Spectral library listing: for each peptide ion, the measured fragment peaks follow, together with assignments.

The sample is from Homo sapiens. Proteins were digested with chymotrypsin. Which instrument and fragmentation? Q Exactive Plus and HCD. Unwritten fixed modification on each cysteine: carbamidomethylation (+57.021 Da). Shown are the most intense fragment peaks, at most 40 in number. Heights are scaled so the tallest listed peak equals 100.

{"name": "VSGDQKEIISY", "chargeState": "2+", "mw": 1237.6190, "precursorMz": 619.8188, "peaks": [[269.113, 100, "y2"], [182.081, 78, "y1"], [857.437, 50, "b8"], [136.076, 35, "Y immonium"], [129.102, 32], [744.352, 28, "b7"], [159.113, 24, "a2"], [223.108, 23], [201.124, 22, "int(IS)"], [187.108, 21, "b2"], [970.519, 21, "b9"], [165.055, 18], [120.081, 17], [871.453, 16], [758.367, 15], [615.308, 11, "b6"], [166.086, 11], [782.342, 11], [110.072, 10], [671.335, 9], [607.627, 9], [415.224, 9], [496.740, 8], [726.343, 8, "b7-H2O"], [784.427, 8], [210.025, 7], [217.083, 7], [101.071, 7, "Q immonium"], [173.129, 7, "int(IS-CO)"], [102.056, 7, "E immonium"], [829.436, 7, "a8"], [183.148, 7], [243.134, 7, "int(EI)"], [251.103, 7, "y2-H2O"], [613.297, 7], [839.421, 6, "b8-H2O"], [229.155, 6], [132.102, 6], [613.622, 6], [429.218, 6, "b8^2+"]]}
ID confidence: 0.99

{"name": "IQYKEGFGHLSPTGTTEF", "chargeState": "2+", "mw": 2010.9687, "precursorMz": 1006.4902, "peaks": [[242.149, 100, "b2"], [752.345, 88, "y7"], [1260.635, 60, "b11"], [1173.602, 42, "b10"], [839.374, 35, "y8"], [292.164, 34, "int(YK)"], [923.950, 31, "b17^2+"], [129.102, 29], [131.118, 26], [336.155, 25], [231.096, 25, "int(TE)"], [277.118, 25, "y2-H2O"], [1770.824, 24, "y16"], [1060.517, 22, "b9"], [225.123, 22, "b2-NH3"], [662.350, 21, "b5"], [1350.632, 20, "y13"], [997.487, 20, "p-H2O^2+"], [405.214, 19, "b3"], [914.948, 18, "b17-H2O^2+"], [1146.548, 18, "y11"], [1479.667, 18, "y14"], [1242.625, 18, "b11-H2O"], [850.419, 18, "b16-H2O^2+"], [799.897, 16, "b15-H2O^2+"], [1607.768, 14, "y15"], [210.025, 14], [841.420, 13], [136.075, 13, "Y immonium"], [587.262, 13, "int(PTGTTE)"], [885.917, 12, "y16^2+"], [932.459, 12], [808.907, 12, "b15^2+"], [1019.495, 12], [734.332, 11, "y7-H2O"], [357.178, 11, "int(PTGT)"], [569.257, 10], [988.486, 10], [155.081, 10], [1458.730, 10, "b13"]]}
ID confidence: 0.99

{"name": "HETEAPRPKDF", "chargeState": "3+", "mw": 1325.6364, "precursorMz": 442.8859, "peaks": [[110.071, 100, "H immonium"], [120.081, 99, "F immonium"], [267.108, 35, "b2"], [166.086, 32, "y1"], [129.102, 28], [590.290, 27], [102.055, 27, "E immonium"], [253.093, 24], [136.076, 20], [319.139, 19], [340.124, 19], [239.114, 17, "a2"], [759.413, 14, "y6"], [640.245, 14], [581.285, 14, "b10^2+"], [522.229, 13], [435.199, 13], [497.197, 13, "b4"], [453.209, 12], [213.111, 12], [156.077, 11], [387.860, 10], [249.097, 10, "b2-H2O"], [913.474, 10], [322.114, 10], [427.549, 10], [281.113, 9, "y2"], [130.050, 9], [523.773, 9, "b9^2+"], [320.627, 9], [401.648, 9], [895.466, 9], [182.081, 8], [357.151, 8], [529.214, 8], [173.129, 8], [415.729, 8, "y7^2+"], [393.863, 8], [148.060, 7], [530.777, 7, "y9^2+"]]}
ID confidence: 0.99

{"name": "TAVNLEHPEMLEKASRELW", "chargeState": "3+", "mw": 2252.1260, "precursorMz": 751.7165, "peaks": [[173.092, 100, "b2"], [145.097, 74, "a2"], [991.492, 56, "b9"], [744.878, 39, "y12^2+"], [813.408, 37, "y13^2+"], [1041.029, 34, "y17^2+"], [761.392, 31, "y6"], [1488.752, 29, "y12"], [877.929, 23, "y14^2+"], [934.471, 22, "y15^2+"], [129.102, 22], [694.354, 22, "y17^3+"], [889.483, 19, "y7"], [110.071, 19, "H immonium"], [214.118, 17, "int(VN)"], [272.160, 16, "b3"], [690.357, 15, "y5"], [804.401, 13, "y13-H2O^2+"], [1018.529, 13, "y8"], [386.204, 12, "b4"], [188.070, 12], [494.234, 11, "int(NLEH)"], [661.332, 11, "y16^3+"], [267.108, 10, "int(EH)"], [227.138, 10], [982.979, 9, "y16-NH3^2+"], [868.924, 9, "y14-H2O^2+"], [101.071, 9], [593.303, 9], [136.075, 9], [445.247, 9, "y7^2+"], [746.039, 9, "p-NH3^3+"], [228.134, 8, "int(NL)"], [205.097, 8, "y1"], [996.977, 8], [765.385, 7, "b7"], [939.475, 7], [235.119, 7, "int(HP)"], [1131.614, 6, "y9"], [1032.518, 6, "y17-NH3^2+"]]}
ID confidence: 0.99

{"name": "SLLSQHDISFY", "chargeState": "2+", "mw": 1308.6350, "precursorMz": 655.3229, "peaks": [[120.081, 100, "F immonium"], [173.128, 58, "a2"], [182.081, 47, "y1"], [201.123, 33, "b2"], [136.075, 32, "Y immonium"], [781.380, 28, "b7"], [963.487, 28, "b9-H2O"], [165.054, 22], [207.112, 20, "int(SF-CO)"], [329.148, 19, "y2"], [981.498, 17, "b9"], [581.266, 15], [894.466, 14, "b8"], [129.102, 13], [763.371, 11, "b7-H2O"], [235.106, 10, "int(SF)"], [210.025, 10], [166.086, 10], [219.133, 10], [132.102, 10], [468.183, 9, "int(SQHD)"], [1110.541, 8], [694.351, 8], [110.071, 7, "H immonium"], [666.358, 7, "b6"], [650.287, 6], [253.093, 6, "int(HD)"], [101.071, 5, "Q immonium"], [200.103, 5], [1109.524, 4, "y9"], [997.451, 4], [996.434, 4, "y8"], [435.195, 4], [103.054, 4], [314.207, 4, "b3"], [866.476, 4, "a8"], [668.295, 4], [910.444, 4], [249.123, 4], [171.112, 4]]}
ID confidence: 0.99

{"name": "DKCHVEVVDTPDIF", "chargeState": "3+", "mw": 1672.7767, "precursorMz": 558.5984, "peaks": [[120.081, 100, "F immonium"], [166.086, 68, "y1"], [213.086, 46, "int(PD)"], [129.102, 26], [136.075, 17], [592.271, 15, "b10^2+"], [541.751, 15, "b9^2+"], [868.398, 12, "b7"], [967.457, 12, "b8"], [229.154, 12], [110.071, 11, "H immonium"], [210.025, 10], [1082.483, 10, "b9"], [132.102, 9], [1183.538, 9, "b10"], [314.133, 9, "int(DTP)"], [698.311, 9, "b12^2+"], [434.700, 9, "b7^2+"], [484.234, 9, "b8^2+"], [640.282, 8, "b5"], [217.081, 7, "int(DT)"], [188.070, 7], [104.053, 7], [102.055, 7, "E immonium"], [182.080, 7], [243.132, 7], [769.322, 7, "b6"], [185.092, 7, "int(PD-CO)"], [542.741, 7], [229.118, 6, "int(VE)"], [101.071, 6], [583.269, 6, "b10-H2O^2+"], [201.123, 6, "int(VE-CO)"], [178.053, 6], [279.169, 5, "y2"], [885.490, 5], [205.097, 5], [227.175, 5], [411.149, 5], [103.055, 4]]}
ID confidence: 0.98